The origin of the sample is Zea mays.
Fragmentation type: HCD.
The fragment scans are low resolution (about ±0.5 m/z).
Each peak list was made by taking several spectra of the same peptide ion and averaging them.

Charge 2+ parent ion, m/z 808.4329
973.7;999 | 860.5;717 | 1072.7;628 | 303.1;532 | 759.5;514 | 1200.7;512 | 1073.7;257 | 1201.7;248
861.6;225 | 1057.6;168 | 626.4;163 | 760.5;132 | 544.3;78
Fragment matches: y7 at 759.5, y8 at 860.5, y9 at 973.7, y10 at 1072.7, y11 at 1200.7, b3 at 303.1, b5 at 544.3, b6-NH3 at 626.4, y7 iso1 at 760.5, y8 iso1 at 861.6, y10 iso1 at 1073.7, y11 iso1 at 1201.7
Suggested sequence: MGNIQVLTGTQGQIR (highly likely)
Chemical formula: C67H118N22O22S
Calculated mass: 1614.8512 Da
Residues the ladder does not order: M1-N3, G9-R15